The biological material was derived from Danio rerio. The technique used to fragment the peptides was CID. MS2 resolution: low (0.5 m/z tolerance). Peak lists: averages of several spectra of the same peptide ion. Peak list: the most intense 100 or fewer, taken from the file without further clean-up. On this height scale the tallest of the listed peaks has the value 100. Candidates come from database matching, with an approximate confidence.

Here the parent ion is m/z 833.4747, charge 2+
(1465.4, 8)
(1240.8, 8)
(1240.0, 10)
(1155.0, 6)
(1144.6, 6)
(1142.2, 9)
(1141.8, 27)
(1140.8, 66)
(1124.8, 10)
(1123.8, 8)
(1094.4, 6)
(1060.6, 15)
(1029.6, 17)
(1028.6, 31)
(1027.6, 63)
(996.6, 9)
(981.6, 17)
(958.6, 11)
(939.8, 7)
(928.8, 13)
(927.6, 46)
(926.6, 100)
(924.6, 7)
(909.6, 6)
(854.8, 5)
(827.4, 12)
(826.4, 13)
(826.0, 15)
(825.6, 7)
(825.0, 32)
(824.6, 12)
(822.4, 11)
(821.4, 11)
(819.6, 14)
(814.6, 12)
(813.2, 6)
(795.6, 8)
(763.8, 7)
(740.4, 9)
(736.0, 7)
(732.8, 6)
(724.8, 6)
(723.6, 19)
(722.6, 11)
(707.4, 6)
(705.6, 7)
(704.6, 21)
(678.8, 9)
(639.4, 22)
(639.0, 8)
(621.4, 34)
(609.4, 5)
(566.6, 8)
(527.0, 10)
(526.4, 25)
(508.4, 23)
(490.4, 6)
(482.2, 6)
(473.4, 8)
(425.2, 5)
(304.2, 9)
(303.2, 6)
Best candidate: TPDLVLTPLQDAVVGK
Match confidence: highly likely
PTMs: none; Molecular formula: C75H128N18O24; Theoretical neutral mass: 1664.9349 Da; Share of listed intensity explained: 56%
Explained peaks:
y3	303.2
y5	473.4
y9	926.6
y10	1027.6
y11	1140.8
b5	526.4
b6	639.4
b7	740.4
y9-NH3	909.6
y11-NH3	1123.8
b5-H2O	508.4
b6-H2O	621.4
b7-H2O	722.6
b8-H2O	819.6
b10-H2O	1060.6
prec-H2O²⁺	824.6
y9 iso1	927.6
y10 iso1	1028.6
y11 iso1	1141.8